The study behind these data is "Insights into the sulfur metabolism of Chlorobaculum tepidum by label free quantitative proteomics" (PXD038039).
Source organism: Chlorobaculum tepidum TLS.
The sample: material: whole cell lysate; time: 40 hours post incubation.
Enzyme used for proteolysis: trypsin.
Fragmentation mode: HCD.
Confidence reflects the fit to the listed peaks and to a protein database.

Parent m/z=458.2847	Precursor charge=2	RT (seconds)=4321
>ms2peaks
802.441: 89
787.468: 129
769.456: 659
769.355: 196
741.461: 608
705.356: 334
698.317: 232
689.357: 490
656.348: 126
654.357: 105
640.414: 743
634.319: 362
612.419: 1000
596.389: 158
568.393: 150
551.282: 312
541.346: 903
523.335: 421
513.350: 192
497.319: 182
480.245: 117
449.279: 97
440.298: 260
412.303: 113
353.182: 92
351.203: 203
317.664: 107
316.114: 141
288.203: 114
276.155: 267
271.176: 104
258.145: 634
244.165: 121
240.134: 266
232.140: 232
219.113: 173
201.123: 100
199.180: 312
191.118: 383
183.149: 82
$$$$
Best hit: RGLLTVEK [0.98]
Elemental formula: C40H74N12O12
Monoisotopic mass: 914.5549 Da
Precursor error: -0.1 ppm
Matched intensity: 54%
Precursor neutral mass: 914.555 Da
Stretches of unproven order: R1-L4
Peak identities:
  201.123 int. TV
  258.145 y2-H2O
  271.176 b5++
  276.155 y2
  412.303 a4
  440.298 b4
  449.279 precursor-H2O++
  513.350 a5
  523.335 b5-H2O
  541.346 b5
  612.419 a6
  640.414 b6
  741.461 a7
  769.456 b7
Probable co-eluting peptide: FAM(+15.99)AEGFK/2 at m/z 458.71, with b2 219.113, y3 351.203, y4 480.245, y5 551.282, y6 698.317, y7 769.355